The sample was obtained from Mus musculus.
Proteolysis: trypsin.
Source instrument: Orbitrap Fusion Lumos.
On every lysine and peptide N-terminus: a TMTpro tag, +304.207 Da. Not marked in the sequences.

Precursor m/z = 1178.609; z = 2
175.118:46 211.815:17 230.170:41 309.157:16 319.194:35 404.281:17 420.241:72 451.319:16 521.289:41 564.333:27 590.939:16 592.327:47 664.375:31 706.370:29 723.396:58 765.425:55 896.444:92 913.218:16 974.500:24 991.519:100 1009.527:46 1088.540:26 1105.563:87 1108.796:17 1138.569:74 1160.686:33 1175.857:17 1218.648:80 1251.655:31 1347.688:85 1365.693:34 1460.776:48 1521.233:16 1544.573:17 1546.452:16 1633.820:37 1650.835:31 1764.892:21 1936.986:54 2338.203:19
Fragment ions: y1 = 175.118; y6 = 664.375; y7 = 765.425; y9 = 991.519; y10 = 1105.563; y11 = 1218.648; y12 = 1347.688; y13 = 1460.776; y14 = 1650.835; y15 = 1764.892; y17 = 1936.986; b1 = 420.241; b2 = 521.289; b3 = 592.327; b4 = 706.370; b5 = 896.444; b6 = 1009.527; b7 = 1138.569; b8 = 1251.655; b9 = 1365.693; y9-NH3 = 974.500; y10-NH3 = 1088.540; y14-NH3 = 1633.820; a3 = 564.333
Assignment: DTANW[Trp->Kynurenin]LEINPETGAIFTR, fairly confident
PTMs: oxidation to kynurenine on W5 | Molecular formula: C98[13C]7H163N25[15N]2O34 | Calculated monoisotopic mass: 2355.2031 Da | Cleavages seen: 12 of 17 | From protein: Cadherin-1 (Cdh1, P09803) | Position in protein: 530-547 | Precursor neutral mass: 2355.203 Da